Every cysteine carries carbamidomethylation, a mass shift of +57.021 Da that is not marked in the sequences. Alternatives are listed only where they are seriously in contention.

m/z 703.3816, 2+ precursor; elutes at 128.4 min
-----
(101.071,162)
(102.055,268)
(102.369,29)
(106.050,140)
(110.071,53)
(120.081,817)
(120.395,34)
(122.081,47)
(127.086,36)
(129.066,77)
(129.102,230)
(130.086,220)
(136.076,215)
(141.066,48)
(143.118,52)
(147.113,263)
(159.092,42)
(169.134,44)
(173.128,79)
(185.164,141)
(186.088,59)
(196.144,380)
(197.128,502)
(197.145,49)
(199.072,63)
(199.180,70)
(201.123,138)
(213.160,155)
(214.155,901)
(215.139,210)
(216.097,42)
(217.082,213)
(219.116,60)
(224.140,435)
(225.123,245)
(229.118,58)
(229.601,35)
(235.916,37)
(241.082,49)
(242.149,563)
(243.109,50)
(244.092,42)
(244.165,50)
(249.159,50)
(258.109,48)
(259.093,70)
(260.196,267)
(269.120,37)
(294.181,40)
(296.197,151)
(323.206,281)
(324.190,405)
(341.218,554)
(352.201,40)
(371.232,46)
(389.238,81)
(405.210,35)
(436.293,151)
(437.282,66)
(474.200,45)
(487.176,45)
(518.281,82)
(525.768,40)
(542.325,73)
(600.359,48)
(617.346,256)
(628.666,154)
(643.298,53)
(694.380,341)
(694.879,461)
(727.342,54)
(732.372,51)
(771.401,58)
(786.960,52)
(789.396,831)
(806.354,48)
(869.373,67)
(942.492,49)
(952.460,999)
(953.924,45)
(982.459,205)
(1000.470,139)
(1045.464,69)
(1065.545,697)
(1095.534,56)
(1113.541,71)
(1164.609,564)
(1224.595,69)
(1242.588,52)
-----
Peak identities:
ion	m/z
y1	147.113
y2	260.196
y3	389.238
y4	518.281
y5	617.346
y6	732.372
y7	789.396
y8	952.460
y9	1065.545
y10	1164.609
b2	242.149
b3	341.218
y1-H2O	129.102
y1-NH3	130.086
y3-H2O	371.232
b2-H2O	224.140
b2-NH3	225.123
b3-H2O	323.206
b3-NH3	324.190
b4-H2O	436.293
b7-H2O	771.401
a1	101.071
a2	214.155
precursor-H2O^2	694.380
int LV-CO	185.164
int VE-CO	201.123
int LV	213.160
int VE	229.118
int EE-H2O	241.082
int EE	259.093
E immonium	102.055
Y immonium	136.076
precursor-H2O^2 isotope	694.879
Top candidate: QLVLYGDVEELK (prob. 99%)
Modified residues: none; Calculated mass: 1404.7500 Da; Precursor mass error: -1.0 ppm; Taxon: Homo sapiens; Measured neutral mass: 1404.749 Da; Residues the ladder does not order: Q1-L2

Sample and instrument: Sample: Homo sapiens. Experimental condition: method: Q Exactive, LC-MS/MS. The experiment used HCD for fragmentation.